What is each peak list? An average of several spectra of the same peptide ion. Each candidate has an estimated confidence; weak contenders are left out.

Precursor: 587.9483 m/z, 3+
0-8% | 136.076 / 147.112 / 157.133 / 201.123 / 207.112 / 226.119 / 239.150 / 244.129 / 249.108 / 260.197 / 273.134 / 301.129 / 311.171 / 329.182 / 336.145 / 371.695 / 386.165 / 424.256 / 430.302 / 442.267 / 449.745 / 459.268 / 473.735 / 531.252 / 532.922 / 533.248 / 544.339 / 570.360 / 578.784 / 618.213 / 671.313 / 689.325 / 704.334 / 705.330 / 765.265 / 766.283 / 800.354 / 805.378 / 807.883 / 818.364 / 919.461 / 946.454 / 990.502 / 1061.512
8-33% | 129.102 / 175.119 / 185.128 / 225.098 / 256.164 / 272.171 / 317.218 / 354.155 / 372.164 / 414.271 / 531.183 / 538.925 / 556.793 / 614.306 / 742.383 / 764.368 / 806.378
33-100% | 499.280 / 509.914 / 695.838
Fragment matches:
- y1 +R, 175.119
- y4 +VGQ, 459.268
- y7 +PGE, 742.383
- y7^2+, 371.695
- y8^2+ +R, 449.745
- y9^2+ +V, 499.280
- y10^2+ +D, 556.793
- y11^2+ +D, 614.306
- y12^2+ +Y, 695.838
- y13^2+ +H, 764.368
- y13^3+, 509.914
- y14^2+ +S, 807.883
- y14^3+, 538.925
- b3 +FSH, 372.164
- b3-H2O, 354.155
- a2, 207.112
- SH internal, 225.098
- HY-CO internal, 273.134
- HY internal, 301.129
- HYDD internal, 531.183
- imm Y, 136.076
Top hit: FSHYDDVRPGEVGQR, 0.99
Modified residues: none | Chemical formula: C76H112N24O25 | Calculated mass: 1760.8230 Da | Backbone bonds with an ion: 10 of 14 | Source protein: Large ribosomal subunit assembly factor BipA (bipA, P0DTT0) | Location: 469-483

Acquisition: The sample was obtained from Escherichia coli. The method of fragmentation was HCD.